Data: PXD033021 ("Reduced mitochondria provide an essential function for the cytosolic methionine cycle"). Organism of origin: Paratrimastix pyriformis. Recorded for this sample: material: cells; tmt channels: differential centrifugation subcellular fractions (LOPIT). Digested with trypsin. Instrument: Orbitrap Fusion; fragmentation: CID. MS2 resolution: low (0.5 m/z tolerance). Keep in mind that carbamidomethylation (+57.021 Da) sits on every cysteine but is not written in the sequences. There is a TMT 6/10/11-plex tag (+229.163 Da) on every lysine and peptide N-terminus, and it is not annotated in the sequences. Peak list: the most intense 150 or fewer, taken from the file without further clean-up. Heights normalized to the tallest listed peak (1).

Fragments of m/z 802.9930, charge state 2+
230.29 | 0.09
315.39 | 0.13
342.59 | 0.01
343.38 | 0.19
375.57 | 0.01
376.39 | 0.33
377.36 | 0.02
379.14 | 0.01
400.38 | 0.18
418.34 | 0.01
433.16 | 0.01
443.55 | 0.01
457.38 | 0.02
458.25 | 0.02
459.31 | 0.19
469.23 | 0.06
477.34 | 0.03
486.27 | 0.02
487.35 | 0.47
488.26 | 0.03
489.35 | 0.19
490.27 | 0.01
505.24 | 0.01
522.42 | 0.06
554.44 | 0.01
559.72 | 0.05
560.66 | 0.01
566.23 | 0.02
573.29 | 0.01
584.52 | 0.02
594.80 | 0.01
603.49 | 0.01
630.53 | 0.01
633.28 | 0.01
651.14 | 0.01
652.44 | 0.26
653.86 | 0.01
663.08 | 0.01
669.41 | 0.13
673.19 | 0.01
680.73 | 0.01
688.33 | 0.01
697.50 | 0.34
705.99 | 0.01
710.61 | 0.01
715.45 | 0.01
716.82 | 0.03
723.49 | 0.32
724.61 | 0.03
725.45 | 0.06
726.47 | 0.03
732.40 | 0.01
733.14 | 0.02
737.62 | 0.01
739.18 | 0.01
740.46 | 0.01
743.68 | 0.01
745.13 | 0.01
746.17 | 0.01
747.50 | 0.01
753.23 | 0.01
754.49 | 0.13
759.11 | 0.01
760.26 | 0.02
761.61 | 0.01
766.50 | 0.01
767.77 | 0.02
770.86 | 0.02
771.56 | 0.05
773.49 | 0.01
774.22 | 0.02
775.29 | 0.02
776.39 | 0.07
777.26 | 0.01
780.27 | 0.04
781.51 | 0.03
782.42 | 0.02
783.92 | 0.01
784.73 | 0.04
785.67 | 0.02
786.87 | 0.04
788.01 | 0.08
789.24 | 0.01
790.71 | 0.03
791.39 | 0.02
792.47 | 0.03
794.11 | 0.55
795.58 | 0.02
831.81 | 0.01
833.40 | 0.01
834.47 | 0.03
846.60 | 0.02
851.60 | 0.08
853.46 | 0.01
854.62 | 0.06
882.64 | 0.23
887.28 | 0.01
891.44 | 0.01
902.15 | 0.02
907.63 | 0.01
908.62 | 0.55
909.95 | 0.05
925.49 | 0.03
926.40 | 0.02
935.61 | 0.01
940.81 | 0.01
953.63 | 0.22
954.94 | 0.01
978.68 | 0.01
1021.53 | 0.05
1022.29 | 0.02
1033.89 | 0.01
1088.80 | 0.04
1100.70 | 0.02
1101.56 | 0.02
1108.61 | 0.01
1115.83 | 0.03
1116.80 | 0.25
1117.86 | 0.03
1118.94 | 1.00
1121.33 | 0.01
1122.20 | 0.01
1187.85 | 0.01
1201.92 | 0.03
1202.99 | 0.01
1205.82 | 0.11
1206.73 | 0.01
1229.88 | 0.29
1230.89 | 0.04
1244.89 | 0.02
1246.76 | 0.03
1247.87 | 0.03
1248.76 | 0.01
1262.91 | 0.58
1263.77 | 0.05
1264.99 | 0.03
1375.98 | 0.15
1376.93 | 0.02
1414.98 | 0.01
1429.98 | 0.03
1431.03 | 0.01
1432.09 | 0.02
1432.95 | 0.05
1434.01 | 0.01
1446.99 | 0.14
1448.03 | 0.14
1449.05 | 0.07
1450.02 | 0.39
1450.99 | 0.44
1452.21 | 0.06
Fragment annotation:
376.39,y1+
489.35,y2+
652.44,y3+
723.49,y4+
851.60,y5+
908.62,y6+
1118.94,y8+
1205.82,y9+
1262.91,y10+
343.38,b1+
400.38,b2+
487.35,b3+
584.52,b4+
697.50,b5+
754.49,b6+
882.64,b7+
953.63,b8+
1116.80,b9+
1229.88,b10+
315.39,a1+
459.31,a3+
854.62,a7+
1088.80,a9+
794.11,parent-H2O++
377.36,y1+ M+1
488.26,b3+ M+1
490.27,y2+ M+1
724.61,y4+ M+1
1117.86,b9+ M+1
1206.73,y9+ M+1
1230.89,b10+ M+1
1263.77,y10+ M+1
Top hit: IGSPIGQAYLK
Confidence: 99%
Elemental formula: C69[13C]8H127N15[15N]2O19
Theoretical neutral mass: 1603.9703 Da
Error: +0.7 ppm
Matched intensity: 64%
Protein: RNA-splicing ligase RtcB homolog (PAPYR_5177, A0ABQ8UI47)
Species: Paratrimastix pyriformis
Precursor neutral mass: 1603.971 Da